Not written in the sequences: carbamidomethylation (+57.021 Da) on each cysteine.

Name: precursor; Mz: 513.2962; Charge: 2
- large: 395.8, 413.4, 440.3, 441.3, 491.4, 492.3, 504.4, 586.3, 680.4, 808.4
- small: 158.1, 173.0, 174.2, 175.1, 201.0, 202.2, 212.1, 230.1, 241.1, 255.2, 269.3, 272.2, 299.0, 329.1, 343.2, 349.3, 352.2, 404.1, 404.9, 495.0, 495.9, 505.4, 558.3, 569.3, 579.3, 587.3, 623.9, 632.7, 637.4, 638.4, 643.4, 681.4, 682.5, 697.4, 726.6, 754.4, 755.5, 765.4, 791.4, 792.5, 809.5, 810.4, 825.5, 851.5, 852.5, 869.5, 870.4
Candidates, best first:
1. TVQTRPAPR (0.99)
Chemical formula: C43H76N16O13
Theoretical neutral mass: 1024.5778 Da
Error: +0.1 ppm
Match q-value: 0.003
Protein match: Spindle and centriole-associated protein 1 (SPICE1, Q8N0Z3)
Residues: 557-565
Species: Homo sapiens
Observed mass: 1024.578 Da
Assigned peaks:
y4+	440.3
precursor-H2O++	504.4
y7-NH3+	808.4
y6-NH3+	680.4
y7++	413.4
y4+ isotope	441.3
b5+	586.3
a2+	173.0
y7-NH3+ isotope	809.5
b7+	754.4
y2+	272.2
y6-NH3+ isotope	681.4
b8+	851.5
y2-NH3+	255.2
b5+ isotope	587.3
y5-NH3+	579.3
b2+	201.0
b7+ isotope	755.5
y7+	825.5
y1+	175.1
b8+ isotope	852.5
b3+	329.1
y3+	343.2

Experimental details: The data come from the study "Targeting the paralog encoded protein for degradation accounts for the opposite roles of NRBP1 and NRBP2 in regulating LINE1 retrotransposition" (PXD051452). Sample origin: Homo sapiens. Experimental condition: strain: MCF-7; material: cells; extract: immunoprecipitate, in-gel trypsin digest. The proteins underwent trypsin digestion. Fragments were measured at unit resolution, so match them within 0.5 m/z.